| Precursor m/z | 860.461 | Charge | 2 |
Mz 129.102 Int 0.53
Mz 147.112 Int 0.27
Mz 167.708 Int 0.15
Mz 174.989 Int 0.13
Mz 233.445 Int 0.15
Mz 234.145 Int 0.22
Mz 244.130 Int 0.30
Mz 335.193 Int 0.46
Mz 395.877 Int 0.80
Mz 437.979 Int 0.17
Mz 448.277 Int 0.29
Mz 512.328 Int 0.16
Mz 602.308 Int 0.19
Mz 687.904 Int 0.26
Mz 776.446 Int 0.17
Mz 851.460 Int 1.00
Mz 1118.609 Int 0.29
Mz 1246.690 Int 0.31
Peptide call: ETDKKDNLGSLALTSK [firm, 99%]
PTMs: none
Molecular formula: C72H126N20O28
Calculated monoisotopic mass: 1718.9050 Da
Matched intensity: 73%
Backbone bonds with an ion: 8 of 15
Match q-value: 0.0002
Protein: Treble clef zinc finger domain-containing protein (C3747_2g119, A0A2V2XL05)
Species: Trypanosoma cruzi
Observed mass: 1718.907 Da
Order taken from the database: E1-D3, D6-L8, G9-A12
Peak identities: 851.460 prec-H2O²⁺ | 129.102 y_1-H2O | 335.193 y_3 | 1246.690 y_12 | 244.130 int. DK | 448.277 y_4 | 1118.609 y_11 | 147.112 y_1 | 687.904 y_13²⁺ | 234.145 y_2 | 602.308 b_5 | 776.446 y_8

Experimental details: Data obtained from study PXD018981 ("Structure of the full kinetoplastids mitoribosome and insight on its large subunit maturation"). The study covers Leishmania tarentolae and Trypanosoma cruzi cruzi. Protease for the digest: trypsin. MS used: Q Exactive.